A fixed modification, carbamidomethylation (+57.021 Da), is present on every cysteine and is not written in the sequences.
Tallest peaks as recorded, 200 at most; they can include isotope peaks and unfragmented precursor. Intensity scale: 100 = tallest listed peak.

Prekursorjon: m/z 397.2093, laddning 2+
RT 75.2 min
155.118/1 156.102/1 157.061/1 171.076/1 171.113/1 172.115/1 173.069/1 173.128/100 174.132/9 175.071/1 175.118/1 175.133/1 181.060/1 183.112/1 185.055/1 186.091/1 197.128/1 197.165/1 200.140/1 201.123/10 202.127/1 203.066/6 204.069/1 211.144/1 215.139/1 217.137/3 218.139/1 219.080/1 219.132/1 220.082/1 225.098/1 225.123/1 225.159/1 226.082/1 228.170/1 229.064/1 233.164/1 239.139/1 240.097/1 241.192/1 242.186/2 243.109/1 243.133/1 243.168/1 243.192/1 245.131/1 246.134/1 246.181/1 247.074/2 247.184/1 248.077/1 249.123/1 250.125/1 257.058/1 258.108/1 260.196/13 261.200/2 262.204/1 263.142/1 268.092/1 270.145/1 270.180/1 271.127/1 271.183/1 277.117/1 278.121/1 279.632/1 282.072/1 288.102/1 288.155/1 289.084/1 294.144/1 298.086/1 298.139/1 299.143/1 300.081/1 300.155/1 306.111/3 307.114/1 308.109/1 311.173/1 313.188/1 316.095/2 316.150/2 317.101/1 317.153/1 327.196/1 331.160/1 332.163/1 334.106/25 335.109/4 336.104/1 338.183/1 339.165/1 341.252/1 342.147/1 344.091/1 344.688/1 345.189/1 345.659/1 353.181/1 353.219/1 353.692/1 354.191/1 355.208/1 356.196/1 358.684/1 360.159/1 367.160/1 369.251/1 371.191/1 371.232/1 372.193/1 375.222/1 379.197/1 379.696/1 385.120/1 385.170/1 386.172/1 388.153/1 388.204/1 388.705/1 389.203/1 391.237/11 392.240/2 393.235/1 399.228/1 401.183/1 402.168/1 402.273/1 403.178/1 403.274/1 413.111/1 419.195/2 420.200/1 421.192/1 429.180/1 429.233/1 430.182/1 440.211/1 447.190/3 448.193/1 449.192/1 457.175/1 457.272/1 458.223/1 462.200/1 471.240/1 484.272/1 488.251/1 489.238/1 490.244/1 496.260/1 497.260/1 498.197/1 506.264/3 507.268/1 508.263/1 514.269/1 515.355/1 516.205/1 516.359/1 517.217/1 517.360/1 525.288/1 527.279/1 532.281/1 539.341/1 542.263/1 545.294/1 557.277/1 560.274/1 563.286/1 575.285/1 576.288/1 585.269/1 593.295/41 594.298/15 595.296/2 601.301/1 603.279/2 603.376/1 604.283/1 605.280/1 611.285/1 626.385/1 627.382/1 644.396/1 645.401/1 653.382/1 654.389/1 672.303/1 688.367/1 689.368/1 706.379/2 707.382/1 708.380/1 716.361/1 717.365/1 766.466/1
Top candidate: SLSDMLK
Certainty: 99%
Modified residues: none | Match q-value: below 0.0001 | From protein: DNA-directed RNA polymerase subunit beta' (rpoC, Q5LMQ6) | Protein's organism: Ruegeria pomeroyi | Measured neutral mass: 792.404 Da
Fragment ions:
260.196	y(2)
391.237	y(3)
506.264	y(4)
593.295	y(5)
706.379	y(6)
353.692	y(6)^2
201.123	b(2)
288.155	b(3)
403.178	b(4)
242.186	y(2)-H2O
243.168	y(2)-NH3
488.251	y(4)-H2O
489.238	y(4)-NH3
575.285	y(5)-H2O
688.367	y(6)-H2O
344.688	y(6)-H2O^2
183.112	b(2)-H2O
270.145	b(3)-H2O
385.170	b(4)-H2O
173.128	a(2)
388.204	precursor-H2O^2
175.071	SD-CO internal
185.055	SD-H2O internal
203.066	SD internal
217.137	ML-CO internal
219.080	DM-CO internal
245.131	ML internal
247.074	DM internal
298.139	LSD-H2O internal
316.095	SDM-H2O internal
316.150	LSD internal
334.106	SDM internal
360.159	DML internal
447.190	LSDM internal
174.132	a(2) M+1
175.133	a(2) M+2
202.127	b(2) M+1
204.069	SD internal M+1
218.139	ML-CO internal M+1
220.082	DM-CO internal M+1
246.134	ML internal M+1
248.077	DM internal M+1
261.200	y(2) M+1
262.204	y(2) M+2
299.143	LSD-H2O internal M+1
317.101	SDM-H2O internal M+1
317.153	LSD internal M+1
335.109	SDM internal M+1
345.189	y(6)-H2O^2 M+1
354.191	y(6)^2 M+1
386.172	b(4)-H2O M+1
388.705	precursor-H2O^2 M+1
389.203	precursor-H2O^2 M+2
392.240	y(3) M+1
448.193	LSDM internal M+1
449.192	LSDM internal M+2
490.244	y(4)-NH3 M+1
507.268	y(4) M+1
576.288	y(5)-H2O M+1
594.298	y(5) M+1
595.296	y(5) M+2
689.368	y(6)-H2O M+1
707.382	y(6) M+1
708.380	y(6) M+2

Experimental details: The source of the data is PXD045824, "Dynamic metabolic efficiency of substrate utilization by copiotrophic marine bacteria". The study's record names Alteromonas macleodii and Ruegeria pomeroyi DSS-3. Experimental condition: strain: DSS-3; material: cells; medium: acetate. Digested with trypsin. Mass spectrometer used: Orbitrap Fusion.